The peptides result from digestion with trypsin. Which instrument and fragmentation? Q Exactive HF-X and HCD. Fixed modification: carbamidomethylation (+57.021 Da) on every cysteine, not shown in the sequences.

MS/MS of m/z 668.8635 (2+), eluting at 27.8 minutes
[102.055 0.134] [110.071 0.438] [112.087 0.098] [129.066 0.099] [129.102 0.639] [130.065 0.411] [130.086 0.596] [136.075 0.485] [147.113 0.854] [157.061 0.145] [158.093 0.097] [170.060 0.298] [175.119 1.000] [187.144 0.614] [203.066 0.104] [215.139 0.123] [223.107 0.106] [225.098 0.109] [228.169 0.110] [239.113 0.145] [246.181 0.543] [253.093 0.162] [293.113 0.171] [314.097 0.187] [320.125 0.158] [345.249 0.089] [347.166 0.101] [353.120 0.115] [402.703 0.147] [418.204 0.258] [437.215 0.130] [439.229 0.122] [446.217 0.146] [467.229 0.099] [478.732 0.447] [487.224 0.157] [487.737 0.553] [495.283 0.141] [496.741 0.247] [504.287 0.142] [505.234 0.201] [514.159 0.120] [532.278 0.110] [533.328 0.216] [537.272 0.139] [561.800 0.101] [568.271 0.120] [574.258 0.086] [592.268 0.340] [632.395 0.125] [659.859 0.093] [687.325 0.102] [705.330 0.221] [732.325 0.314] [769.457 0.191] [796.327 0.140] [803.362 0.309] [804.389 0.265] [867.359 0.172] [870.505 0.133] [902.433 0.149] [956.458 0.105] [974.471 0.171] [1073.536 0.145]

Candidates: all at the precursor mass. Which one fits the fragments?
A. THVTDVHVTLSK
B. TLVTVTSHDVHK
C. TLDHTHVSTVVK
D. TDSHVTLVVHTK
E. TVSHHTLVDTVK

It is C, TLDHTHVSTVVK.

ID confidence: near certain, 99%
Annotated peaks: {"147.113": "y1", "246.181": "y2", "345.249": "y3", "533.328": "y5", "632.395": "y6", "769.457": "y7", "870.505": "y8", "504.287": "y9²⁺", "561.800": "y10²⁺", "215.139": "b2", "467.229": "b4", "568.271": "b5", "705.330": "b6", "804.389": "b7", "402.703": "b7²⁺", "446.217": "b8²⁺", "496.741": "b9²⁺", "129.102": "y1-H2O", "130.086": "y1-NH3", "228.169": "y2-H2O", "495.283": "y9-H2O²⁺", "687.325": "b6-H2O", "437.215": "b8-H2O²⁺", "974.471": "b9-H2O", "487.737": "b9-H2O²⁺", "1073.536": "b10-H2O", "537.272": "b10-H2O²⁺", "187.144": "a2", "439.229": "a4", "659.859": "precursor-H2O²⁺", "225.098": "int DH-CO", "239.113": "int HT", "253.093": "int DH", "110.071": "immonium H"}